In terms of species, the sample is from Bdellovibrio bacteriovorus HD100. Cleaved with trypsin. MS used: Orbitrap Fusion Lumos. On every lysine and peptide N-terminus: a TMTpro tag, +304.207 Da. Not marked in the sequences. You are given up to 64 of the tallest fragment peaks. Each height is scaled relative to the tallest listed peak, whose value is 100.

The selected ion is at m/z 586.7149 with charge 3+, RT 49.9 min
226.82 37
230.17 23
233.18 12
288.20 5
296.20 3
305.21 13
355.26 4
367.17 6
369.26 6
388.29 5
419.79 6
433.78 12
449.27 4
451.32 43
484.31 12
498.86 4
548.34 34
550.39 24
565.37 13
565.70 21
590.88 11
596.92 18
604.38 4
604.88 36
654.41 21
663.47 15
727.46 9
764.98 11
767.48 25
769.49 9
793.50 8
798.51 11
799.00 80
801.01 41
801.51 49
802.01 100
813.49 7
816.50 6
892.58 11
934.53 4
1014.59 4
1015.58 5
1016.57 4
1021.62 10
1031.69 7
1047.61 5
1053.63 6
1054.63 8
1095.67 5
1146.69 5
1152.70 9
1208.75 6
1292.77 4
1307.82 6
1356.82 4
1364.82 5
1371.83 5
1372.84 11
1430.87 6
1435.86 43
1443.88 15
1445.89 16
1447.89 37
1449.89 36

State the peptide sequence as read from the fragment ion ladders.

For the precursor at m/z 586.7149 in charge state 3+, the neutral mass is 1757.123 Da.

The y series is read from the C-terminus and starts from water plus a proton (19.018):
y1 451.32: +432.30 = K(+304.21)
y2 550.39: +99.07 = V
y3 663.47: +113.08 = L/I
y5 892.58: +229.11 = a gap, perhaps Q + T
y6 1021.62: +129.04 = E
Whole peptide (MH+) minus the last y ion: 736.51 = K(+304.21) with the terminal +304.21

With a proton (1.007) as the starting point, the b ladder from the N-terminus reads:
b? 1095.67: +1094.66 = a stretch of undetermined residues
b? 1208.75: +113.08 = L/I
b? 1307.82: +99.07 = V
Taking water and the last b ion from MH+ leaves 432.30 = K(+304.21)

Together the steps give KE[gap 229.11]LVK, with each open stretch written as its mass. L stands for leucine or isoleucine, which have the same mass.

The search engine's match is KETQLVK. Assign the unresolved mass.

The gap of 229.11 is TQ, calculated 229.106.
Total: 1757.123 Da calculated, 1757.123 Da from the precursor.

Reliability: 99%
Peak identities: 451.32: y1, 604.88: b5^2, 548.34: b4^2, 550.39: y2, 654.41: b6^2, 663.47: y3, 305.21: intact tag, 433.78: b2^2, 484.31: b3^2, 892.58: y5, 1021.62: y6, 1208.75: b5, 1307.82: b6, 369.26: b1^2, 1095.67: b4